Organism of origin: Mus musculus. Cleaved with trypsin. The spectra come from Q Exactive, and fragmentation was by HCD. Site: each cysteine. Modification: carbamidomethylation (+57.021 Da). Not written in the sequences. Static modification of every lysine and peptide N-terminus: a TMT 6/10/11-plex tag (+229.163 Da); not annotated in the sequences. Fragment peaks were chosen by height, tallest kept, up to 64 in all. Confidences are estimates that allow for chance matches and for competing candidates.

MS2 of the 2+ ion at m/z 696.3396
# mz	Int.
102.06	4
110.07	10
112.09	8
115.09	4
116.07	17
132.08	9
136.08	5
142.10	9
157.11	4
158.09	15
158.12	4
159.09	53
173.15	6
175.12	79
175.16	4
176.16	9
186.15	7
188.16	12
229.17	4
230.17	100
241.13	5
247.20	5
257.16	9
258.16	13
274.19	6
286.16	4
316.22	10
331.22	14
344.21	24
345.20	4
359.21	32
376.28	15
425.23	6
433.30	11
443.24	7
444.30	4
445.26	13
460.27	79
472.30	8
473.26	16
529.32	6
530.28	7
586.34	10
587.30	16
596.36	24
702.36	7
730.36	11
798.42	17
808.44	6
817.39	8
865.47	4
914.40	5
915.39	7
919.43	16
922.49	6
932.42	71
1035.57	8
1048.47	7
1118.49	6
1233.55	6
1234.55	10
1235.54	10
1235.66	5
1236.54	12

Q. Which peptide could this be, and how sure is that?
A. NEGGE(me)SDWVR, highly likely, 90%

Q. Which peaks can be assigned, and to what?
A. 102.06 -> immonium E | 112.09 -> immonium R-NH3 | 157.11 -> y1-H2O | 158.09 -> y1-NH3 | 159.09 -> immonium W | 175.12 -> y1 | 230.17 -> cleaved tag | 257.16 -> y2-NH3 | 258.16 -> internal WV-CO | 274.19 -> y2 | 286.16 -> internal WV | 316.22 -> a1 | 344.21 -> b1 | 443.24 -> y3-NH3 | 445.26 -> a2 | 460.27 -> y3 | 473.26 -> b2 | 530.28 -> b3 | 587.30 -> b4 | 702.36 -> a5 | 730.36 -> b5 | 817.39 -> b6 | 914.40 -> b7-H2O | 915.39 -> b7-NH3 | 919.43 -> y8 | 932.42 -> b7 | 1048.47 -> y9 | 1118.49 -> b8

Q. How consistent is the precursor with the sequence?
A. Error in ppm: -2.4 (calculated m/z 696.3413).

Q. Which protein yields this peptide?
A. Titin (Ttn, A2ASS6), residues 19968 to 19977.

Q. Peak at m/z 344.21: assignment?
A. m/z 344.21 represents b1, namely the first residue (N), charge 1+.